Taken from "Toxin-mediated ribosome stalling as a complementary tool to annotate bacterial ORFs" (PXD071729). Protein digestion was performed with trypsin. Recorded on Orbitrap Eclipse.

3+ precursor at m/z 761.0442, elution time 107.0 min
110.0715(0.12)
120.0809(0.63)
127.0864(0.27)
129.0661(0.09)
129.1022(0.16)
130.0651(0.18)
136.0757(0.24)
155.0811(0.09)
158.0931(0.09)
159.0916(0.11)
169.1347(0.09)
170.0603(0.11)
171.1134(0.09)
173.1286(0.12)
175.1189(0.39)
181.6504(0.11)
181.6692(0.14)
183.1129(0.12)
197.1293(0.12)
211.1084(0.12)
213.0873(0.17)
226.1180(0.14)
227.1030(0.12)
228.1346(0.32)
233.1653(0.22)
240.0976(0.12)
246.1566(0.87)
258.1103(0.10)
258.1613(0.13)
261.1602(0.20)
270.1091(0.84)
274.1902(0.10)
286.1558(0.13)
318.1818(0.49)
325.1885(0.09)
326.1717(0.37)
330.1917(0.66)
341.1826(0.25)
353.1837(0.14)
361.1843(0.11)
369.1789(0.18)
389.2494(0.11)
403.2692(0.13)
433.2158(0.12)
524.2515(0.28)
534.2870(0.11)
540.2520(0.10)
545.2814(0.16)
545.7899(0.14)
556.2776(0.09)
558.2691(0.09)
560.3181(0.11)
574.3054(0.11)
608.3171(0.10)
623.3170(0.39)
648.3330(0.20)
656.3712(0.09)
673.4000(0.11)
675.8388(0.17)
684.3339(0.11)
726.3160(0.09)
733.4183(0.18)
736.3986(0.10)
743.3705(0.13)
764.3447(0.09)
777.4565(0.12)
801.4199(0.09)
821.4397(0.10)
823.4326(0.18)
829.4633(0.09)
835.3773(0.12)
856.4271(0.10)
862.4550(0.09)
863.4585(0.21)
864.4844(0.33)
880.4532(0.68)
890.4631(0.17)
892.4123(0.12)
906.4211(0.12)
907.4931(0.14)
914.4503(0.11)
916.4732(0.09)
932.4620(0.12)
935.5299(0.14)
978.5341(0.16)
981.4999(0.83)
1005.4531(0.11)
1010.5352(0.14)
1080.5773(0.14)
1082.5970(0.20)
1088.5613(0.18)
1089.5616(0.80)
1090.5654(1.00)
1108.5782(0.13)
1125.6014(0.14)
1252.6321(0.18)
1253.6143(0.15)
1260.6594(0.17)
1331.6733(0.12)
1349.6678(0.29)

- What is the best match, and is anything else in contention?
  VQFTPDLMPGDVTGSLVYDAR [0.99]

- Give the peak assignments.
  y1 at 175.1189; y2 at 246.1566; y3 at 361.1843; y4 at 524.2515; y5 at 623.3170; y6 at 736.3986; y7 at 823.4326; y8 at 880.4532; y9 at 981.4999; y10 at 1080.5773; y12 at 1252.6321; y13 at 1349.6678; b2 at 228.1346; b7 at 801.4199; b8 at 932.4620; y1-NH3 at 158.0931; y8-H2O at 862.4550; y13-H2O at 1331.6733; b2-NH3 at 211.1084; b5-NH3 at 556.2776; b8-H2O at 914.4503; int. PGD at 270.1091; int. PDL at 326.1717; int. PGDV at 369.1789; Imm-F at 120.0809; Imm-Y at 136.0757

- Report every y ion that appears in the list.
  y1, y2, y3, y4, y5, y6, y7, y8, y9, y10, y12 and y13.

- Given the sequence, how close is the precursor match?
  The computed m/z is 761.0438; the error is therefore +0.5 ppm.